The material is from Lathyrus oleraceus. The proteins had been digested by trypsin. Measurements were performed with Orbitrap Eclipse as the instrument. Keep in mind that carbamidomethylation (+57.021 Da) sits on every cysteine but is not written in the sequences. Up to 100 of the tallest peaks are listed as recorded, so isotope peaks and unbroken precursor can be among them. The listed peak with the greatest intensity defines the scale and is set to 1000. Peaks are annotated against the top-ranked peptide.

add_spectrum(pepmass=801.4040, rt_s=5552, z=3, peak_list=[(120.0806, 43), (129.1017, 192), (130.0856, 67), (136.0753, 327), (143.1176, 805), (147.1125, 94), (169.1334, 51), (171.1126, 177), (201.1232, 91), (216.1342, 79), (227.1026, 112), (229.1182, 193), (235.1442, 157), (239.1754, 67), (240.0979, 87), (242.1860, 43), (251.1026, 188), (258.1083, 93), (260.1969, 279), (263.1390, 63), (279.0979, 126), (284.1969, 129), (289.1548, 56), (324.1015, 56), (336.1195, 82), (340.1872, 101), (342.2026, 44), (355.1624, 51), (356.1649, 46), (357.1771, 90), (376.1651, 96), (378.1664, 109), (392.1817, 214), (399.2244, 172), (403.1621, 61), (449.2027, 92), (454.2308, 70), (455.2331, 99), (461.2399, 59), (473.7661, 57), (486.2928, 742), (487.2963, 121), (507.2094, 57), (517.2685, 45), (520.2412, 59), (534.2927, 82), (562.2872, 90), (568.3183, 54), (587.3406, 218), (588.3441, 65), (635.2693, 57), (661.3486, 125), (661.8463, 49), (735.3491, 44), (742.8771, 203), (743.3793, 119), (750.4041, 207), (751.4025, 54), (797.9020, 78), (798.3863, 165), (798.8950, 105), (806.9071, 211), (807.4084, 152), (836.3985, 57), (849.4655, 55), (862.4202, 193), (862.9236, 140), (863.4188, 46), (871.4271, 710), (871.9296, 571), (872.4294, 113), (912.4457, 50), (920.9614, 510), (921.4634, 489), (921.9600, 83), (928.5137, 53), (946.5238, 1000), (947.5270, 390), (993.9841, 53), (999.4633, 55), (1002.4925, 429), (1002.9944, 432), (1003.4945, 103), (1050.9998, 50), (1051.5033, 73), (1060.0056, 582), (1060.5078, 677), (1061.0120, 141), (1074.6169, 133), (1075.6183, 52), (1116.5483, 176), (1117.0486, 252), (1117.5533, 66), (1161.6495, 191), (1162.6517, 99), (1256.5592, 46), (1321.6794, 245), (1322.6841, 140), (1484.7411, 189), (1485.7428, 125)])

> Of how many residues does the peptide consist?
Residues: 20.

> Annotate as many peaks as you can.
y1 +K (147.1125), y2 +L (260.1969), y4 +PE (486.2928), y5 +T (587.3406), y6 +Y (750.4041), y7 +V (849.4655), y8 +P (946.5238), y8++ (473.7661), y9 +K (1074.6169), y10 +S (1161.6495), y11 +C (1321.6794), y12 +Y (1484.7411), y12++ (742.8771), y13++ +Q (806.9071), y14++ +E (871.4271), y15++ +V (920.9614), y16++ +Y (1002.4925), y17++ +D (1060.0056), y18++ +L (1116.5483), b2 +GL (171.1126), b3 +L (284.1969), b4 +D (399.2244), b5 +Y (562.2872), y1-H2O (129.1017), y1-NH3 (130.0856), y2-H2O (242.1860), y8-H2O (928.5137), y13-H2O++ (797.9020), y13-NH3++ (798.3863), y14-H2O++ (862.4202), y15-NH3++ (912.4457), y16-NH3++ (993.9841), y17-H2O++ (1050.9998), a2 (143.1176), a5 (534.2927), int(LD-CO) (201.1232), int(SK) (216.1342), int(PE) (227.1026), int(LD) (229.1182), int(YV-CO) (235.1442), int(EQ-H2O) (240.0979), int(DY-CO) (251.1026), int(EQ) (258.1083), int(YV) (263.1390), int(DY) (279.0979), int(YC) (324.1015), int(PEL) (340.1872), int(LLD) (342.2026), int(VEQ) (357.1771), int(CSK) (376.1651), int(DYV) (378.1664), int(LDY) (392.1817), int(PVYT) (461.2399), int(DYVE) (507.2094), int(YVEQ) (520.2412), imm. Y (136.0753), y4 M+1 (487.2963), y5 M+1 (588.3441), y12++ M+1 (743.3793), y6 M+1 (751.4025), y13-NH3++ M+1 (798.8950), y13++ M+1 (807.4084), y14-H2O++ M+1 (862.9236), y14-H2O++ M+2 (863.4188), y14++ M+1 (871.9296), y14++ M+2 (872.4294), y15++ M+1 (921.4634), y15++ M+2 (921.9600), y8 M+1 (947.5270), y16++ M+1 (1002.9944), y16++ M+2 (1003.4945), y17-H2O++ M+1 (1051.5033), y17++ M+1 (1060.5078), y17++ M+2 (1061.0120), y9 M+1 (1075.6183), y18++ M+1 (1117.0486), y18++ M+2 (1117.5533), y10 M+1 (1162.6517), y11 M+1 (1322.6841), y12 M+1 (1485.7428)

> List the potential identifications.
1. GLLDYVEQYCSKPVYTPELK (99%)

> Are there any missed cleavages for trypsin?
No site was missed.